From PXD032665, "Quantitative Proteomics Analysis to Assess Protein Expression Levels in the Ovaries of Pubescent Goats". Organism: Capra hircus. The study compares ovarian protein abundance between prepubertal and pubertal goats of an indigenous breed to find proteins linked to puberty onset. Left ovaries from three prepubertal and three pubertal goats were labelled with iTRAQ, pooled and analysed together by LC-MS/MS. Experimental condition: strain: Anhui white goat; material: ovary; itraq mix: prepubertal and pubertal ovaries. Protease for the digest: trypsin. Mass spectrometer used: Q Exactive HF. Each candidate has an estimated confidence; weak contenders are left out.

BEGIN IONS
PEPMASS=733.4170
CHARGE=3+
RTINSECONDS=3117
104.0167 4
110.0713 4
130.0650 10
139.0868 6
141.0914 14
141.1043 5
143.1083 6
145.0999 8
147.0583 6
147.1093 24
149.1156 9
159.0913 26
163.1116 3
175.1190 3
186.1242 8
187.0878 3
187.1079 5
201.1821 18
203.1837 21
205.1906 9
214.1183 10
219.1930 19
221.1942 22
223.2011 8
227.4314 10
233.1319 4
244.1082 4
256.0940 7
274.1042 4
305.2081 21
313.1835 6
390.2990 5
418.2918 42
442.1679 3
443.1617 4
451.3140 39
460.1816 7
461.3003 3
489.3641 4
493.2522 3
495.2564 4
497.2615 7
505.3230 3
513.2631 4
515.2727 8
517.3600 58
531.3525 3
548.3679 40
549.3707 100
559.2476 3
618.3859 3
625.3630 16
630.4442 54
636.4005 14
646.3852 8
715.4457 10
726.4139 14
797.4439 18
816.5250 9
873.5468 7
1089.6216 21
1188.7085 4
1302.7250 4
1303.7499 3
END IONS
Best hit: [+304.2054]-LVIWGTDVNVATC[+71.0371]K[+304.2054], good
PTMs: an iTRAQ 8-plex tag on the N-terminus, propionamide on C13 and an iTRAQ 8-plex tag on K14
Calculated mass: 2197.2390 Da
Precursor mass error: -4.5 ppm
Matched intensity: 46%
Protein match: DNA replication licensing factor MCM4 (MCM4, A0A452F3J6)
Protein positions: 138-151
Taxon: Capra hircus
Measured neutral mass: 2197.229 Da
Order not shown by the fragments: T6-D7
Explained peaks: 517.3600 -> b2, 630.4442 -> b3, 418.2918 -> b1, 451.3140 -> y1, 159.0913 -> immonium W, 305.2081 -> tag ion, 1089.6216 -> b7, 797.4439 -> y4, 625.3630 -> y2, 726.4139 -> y3, 214.1183 -> int. VN, 816.5250 -> b4, 186.1242 -> int. VN-CO, 497.2615 -> y6-NH3^2+, 873.5468 -> b5, 460.1816 -> int. WGTD, 313.1835 -> y2^2+, 390.2990 -> a1, 1188.7085 -> b8, 489.3641 -> a2, 244.1082 -> int. WG, 1302.7250 -> b9